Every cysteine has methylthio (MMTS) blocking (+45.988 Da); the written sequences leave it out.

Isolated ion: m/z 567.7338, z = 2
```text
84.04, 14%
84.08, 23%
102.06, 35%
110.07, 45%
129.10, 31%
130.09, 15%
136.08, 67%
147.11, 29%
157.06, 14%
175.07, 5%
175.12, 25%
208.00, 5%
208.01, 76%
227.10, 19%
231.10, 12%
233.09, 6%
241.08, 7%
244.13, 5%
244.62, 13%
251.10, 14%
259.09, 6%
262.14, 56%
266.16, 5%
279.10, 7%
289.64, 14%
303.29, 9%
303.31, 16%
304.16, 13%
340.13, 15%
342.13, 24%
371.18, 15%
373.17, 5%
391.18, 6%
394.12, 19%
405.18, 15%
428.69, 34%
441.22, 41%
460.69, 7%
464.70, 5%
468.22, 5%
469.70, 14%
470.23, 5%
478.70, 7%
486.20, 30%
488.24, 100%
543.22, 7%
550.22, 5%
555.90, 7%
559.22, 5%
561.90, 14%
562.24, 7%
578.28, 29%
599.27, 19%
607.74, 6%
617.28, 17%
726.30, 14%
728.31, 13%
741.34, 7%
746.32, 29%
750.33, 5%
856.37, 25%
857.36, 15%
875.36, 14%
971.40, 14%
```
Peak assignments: y1+ +R 175.12, y2+ +E 304.16, y3+ +H 441.22, y4+ +H 578.28, y4++ 289.64, y5+ +Y 741.34, y5++ 371.18, y6+ +D 856.37, y6++ 428.69, y7+ +D 971.40, y7++ 486.20, b2+ +YD 279.10, b3+ +D 394.12, a2+ 251.10, p-NH3++ 559.22, immonium E-H2O 84.04, immonium E 102.06, immonium H 110.07, immonium Y 136.08
Possible identities:
- YDDYHHER (confident)
Calculated monoisotopic mass: 1133.4526 Da
Bond coverage: 7 of 7
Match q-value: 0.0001
Observed mass: 1133.453 Da
Order not fixed by the main ion series: none

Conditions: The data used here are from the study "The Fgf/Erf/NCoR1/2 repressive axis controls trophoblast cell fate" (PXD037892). The sample derives from Mus musculus. Conditions of this sample: strain: TSGFP trophoblast stem cell line; material: trophoblast stem cells; genotype: Tbl1x-3xFlag overexpression; treatment: PD0325901; dose: 3 µM; extract: anti-FLAG co-immunoprecipitation of nuclear extract, on-bead digest; method: Q Exactive HF. Enzyme used for proteolysis: trypsin. Fragmentation technique: HCD.